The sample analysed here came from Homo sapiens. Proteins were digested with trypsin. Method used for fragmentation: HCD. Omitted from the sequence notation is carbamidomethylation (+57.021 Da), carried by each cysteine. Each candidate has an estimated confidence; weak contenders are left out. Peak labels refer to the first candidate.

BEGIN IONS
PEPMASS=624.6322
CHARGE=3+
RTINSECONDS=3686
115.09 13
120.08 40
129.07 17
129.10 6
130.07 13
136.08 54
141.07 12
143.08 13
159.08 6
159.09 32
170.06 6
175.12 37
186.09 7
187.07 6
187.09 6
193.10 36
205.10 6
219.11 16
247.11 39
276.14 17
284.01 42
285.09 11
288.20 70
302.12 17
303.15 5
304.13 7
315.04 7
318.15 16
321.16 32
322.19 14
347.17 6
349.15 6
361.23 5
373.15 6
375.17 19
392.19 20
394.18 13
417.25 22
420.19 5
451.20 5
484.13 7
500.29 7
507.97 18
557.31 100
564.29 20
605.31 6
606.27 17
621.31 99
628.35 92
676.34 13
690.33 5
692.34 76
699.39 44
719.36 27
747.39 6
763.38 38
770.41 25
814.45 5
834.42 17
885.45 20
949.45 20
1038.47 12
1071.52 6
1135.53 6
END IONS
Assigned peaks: 115.09: AA-CO internal, 120.08: Imm-F, 129.07: b_2, 136.08: Imm-Y, 143.08: AA internal, 159.08: DA-CO internal, 159.09: Imm-W, 175.12: y_1, 186.09: b_3, 187.07: DA internal, 205.10: GF internal, 276.14: AGF internal, 288.20: y_2, 302.12: WD internal, 321.16: a_4, 349.15: b_4, 373.15: WDA internal, 392.19: a_5, 417.25: y_3, 420.19: b_5, 500.29: y_4-CH4SO, 557.31: y_5-CH4SO, 564.29: y_4, 606.27: b_7-H2O, 621.31: y_5, 628.35: y_6-CH4SO, 692.34: y_6, 699.39: y_7-CH4SO, 719.36: b_8-H2O, 763.38: y_7, 834.42: y_8, 885.45: y_9-CH4SO, 949.45: y_9, 1038.47: b_10, 1135.53: y_10
Best hit: GAGYAGFLWDAAAGM[Oxidation]ELR
Estimated probability: 0.99
Formula: C84H122N22O25S
Monoisotopic mass: 1870.8672 Da
Error: +4.0 ppm
Intensity explained: 73%
From protein: Endonuclease/exonuclease/phosphatase family domain-containing protein 1 (EEPD1, Q7L9B9)